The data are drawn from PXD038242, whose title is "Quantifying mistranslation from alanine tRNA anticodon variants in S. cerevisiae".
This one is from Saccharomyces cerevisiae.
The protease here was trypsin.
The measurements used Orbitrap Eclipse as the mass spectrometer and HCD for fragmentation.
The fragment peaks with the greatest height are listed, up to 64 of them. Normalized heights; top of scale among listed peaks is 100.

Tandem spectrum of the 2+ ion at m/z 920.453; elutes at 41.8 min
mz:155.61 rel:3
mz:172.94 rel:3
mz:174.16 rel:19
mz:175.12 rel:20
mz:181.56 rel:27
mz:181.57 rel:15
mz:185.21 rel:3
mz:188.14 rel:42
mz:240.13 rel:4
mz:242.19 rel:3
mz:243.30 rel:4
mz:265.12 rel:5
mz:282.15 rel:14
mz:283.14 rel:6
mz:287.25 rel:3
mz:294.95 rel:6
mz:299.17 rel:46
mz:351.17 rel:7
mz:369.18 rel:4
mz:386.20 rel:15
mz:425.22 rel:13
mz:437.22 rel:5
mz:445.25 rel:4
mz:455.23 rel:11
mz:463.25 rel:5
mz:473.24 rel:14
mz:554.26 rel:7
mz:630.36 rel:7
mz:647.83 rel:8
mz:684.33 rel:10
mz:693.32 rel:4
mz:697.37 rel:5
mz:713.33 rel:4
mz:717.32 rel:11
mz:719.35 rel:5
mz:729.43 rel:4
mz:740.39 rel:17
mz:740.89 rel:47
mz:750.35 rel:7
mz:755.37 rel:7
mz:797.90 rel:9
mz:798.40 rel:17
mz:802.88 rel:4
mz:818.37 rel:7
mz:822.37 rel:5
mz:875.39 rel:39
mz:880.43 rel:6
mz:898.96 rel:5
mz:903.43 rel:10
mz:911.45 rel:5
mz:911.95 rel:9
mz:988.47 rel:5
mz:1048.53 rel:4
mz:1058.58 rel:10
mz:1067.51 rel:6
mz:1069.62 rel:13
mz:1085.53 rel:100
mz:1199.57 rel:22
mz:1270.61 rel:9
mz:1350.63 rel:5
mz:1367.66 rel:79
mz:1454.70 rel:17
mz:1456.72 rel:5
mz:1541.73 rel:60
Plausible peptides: {"K[Acetyl]QSSPANPIGTYEYSR": 0.99}
Mods: acetylation on K1; Formula: C80H122N22O28; Calculated mass: 1838.8799 Da; Share of listed intensity explained: 61%; Bond coverage: 13 of 15; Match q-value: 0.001; Protein: Cystathionine gamma-lyase (CYS3, P31373); Precursor neutral mass: 1838.891 Da; Peptide ends: one end was not made by the enzyme; Order not fixed by the main ion series: K1-Q2, Y14-S15
Assigned peaks: y1 (175.12), y3 (425.22), y4 (554.26), y5 (717.32), y6 (818.37), y7 (875.39), y8 (988.47), y9 (1085.53), y10 (1199.57), y11 (1270.61), y12 (1367.66), y12(2+) (684.33), y13 (1454.70), y14 (1541.73), b2 (299.17), b3 (386.20), b4 (473.24), b7 (755.37), y9-H2O (1067.51), y12-NH3 (1350.63), b2-NH3 (282.15), b3-NH3 (369.18), b4-H2O (455.23), prec-H2O(2+) (911.45), int TY (265.12), int PAN (283.14), prec-H2O(2+) isotope (911.95)